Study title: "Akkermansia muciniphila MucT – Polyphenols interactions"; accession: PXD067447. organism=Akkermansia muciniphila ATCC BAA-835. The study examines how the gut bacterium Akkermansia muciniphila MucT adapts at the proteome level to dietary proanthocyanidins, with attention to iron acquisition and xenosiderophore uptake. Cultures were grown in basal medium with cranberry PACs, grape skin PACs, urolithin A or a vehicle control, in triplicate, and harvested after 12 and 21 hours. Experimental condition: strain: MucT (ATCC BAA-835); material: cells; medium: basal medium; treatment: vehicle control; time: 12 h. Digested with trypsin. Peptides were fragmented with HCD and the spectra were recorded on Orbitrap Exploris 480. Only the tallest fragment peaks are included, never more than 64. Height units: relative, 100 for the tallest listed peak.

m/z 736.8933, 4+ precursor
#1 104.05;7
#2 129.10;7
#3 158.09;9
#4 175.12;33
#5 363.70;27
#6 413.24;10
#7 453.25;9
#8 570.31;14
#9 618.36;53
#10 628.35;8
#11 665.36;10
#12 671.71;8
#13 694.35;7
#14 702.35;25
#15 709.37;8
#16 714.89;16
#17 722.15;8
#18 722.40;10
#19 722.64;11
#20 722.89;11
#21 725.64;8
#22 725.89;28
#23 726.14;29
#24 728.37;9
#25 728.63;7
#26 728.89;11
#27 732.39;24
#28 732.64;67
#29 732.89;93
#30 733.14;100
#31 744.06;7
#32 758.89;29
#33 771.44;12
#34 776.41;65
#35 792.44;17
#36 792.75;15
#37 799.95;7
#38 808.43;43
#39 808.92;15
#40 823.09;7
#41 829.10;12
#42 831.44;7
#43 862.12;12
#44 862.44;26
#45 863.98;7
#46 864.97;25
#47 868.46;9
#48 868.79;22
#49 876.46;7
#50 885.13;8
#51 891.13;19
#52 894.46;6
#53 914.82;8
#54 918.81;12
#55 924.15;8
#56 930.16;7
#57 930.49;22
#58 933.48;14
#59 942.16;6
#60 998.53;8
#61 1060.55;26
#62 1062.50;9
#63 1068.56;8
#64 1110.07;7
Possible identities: {"NARLDRVPYMLVLGQREAEDGTVSVR": "99%"}
Modifications: none | Molecular formula: C125H210N40O40S | Mass error: +3.1 ppm | Share of listed intensity explained: 77% | Cleavages seen: 19 of 25
Labelled peaks:
#1 104.05;7 <M immonium>
#2 129.10;7 <?>
#3 158.09;9 <a2>
#4 175.12;33 <y1>
#5 363.70;27 <b6++>
#6 413.24;10 <b7++>
#7 453.25;9 <b8-NH3++>
#8 570.31;14 <b5>
#9 618.36;53 <y6>
#10 628.35;8 <b16+++>
#11 665.36;10 <b11++>
#12 671.71;8 <?>
#13 694.35;7 <?>
#14 702.35;25 <y13++>
#15 709.37;8 <b6-NH3>
#16 714.89;16 <b12++>
#17 722.15;8 <?>
#18 722.40;10 <?>
#19 722.64;11 <?>
#20 722.89;11 <?>
#21 725.64;8 <?>
#22 725.89;28 <?>
#23 726.14;29 <?>
#24 728.37;9 <?>
#25 728.63;7 <?>
#26 728.89;11 <?>
#27 732.39;24 <prec-H2O++++>
#28 732.64;67 <prec-NH3++++>
#29 732.89;93 <prec-NH3++++ M+1>
#30 733.14;100 <prec-NH3++++ M+2>
#31 744.06;7 <?>
#32 758.89;29 <y14++>
#33 771.44;12 <b13++>
#34 776.41;65 <b20+++>
#35 792.44;17 <y21+++>
#36 792.75;15 <?>
#37 799.95;7 <b14++>
#38 808.43;43 <y15++>
#39 808.92;15 <?>
#40 823.09;7 <?>
#41 829.10;12 <b22+++>
#42 831.44;7 <?>
#43 862.12;12 <b23+++>
#44 862.44;26 <y8>
#45 863.98;7 <b15++>
#46 864.97;25 <y16++>
#47 868.46;9 <y23+++>
#48 868.79;22 <y23+++ M+1>
#49 876.46;7 <?>
#50 885.13;8 <?>
#51 891.13;19 <b24+++>
#52 894.46;6 <?>
#53 914.82;8 <?>
#54 918.81;12 <?>
#55 924.15;8 <b25+++>
#56 930.16;7 <?>
#57 930.49;22 <y17++>
#58 933.48;14 <y9>
#59 942.16;6 <?>
#60 998.53;8 <?>
#61 1060.55;26 <y19++>
#62 1062.50;9 <y10>
#63 1068.56;8 <b9-NH3>
#64 1110.07;7 <y20++>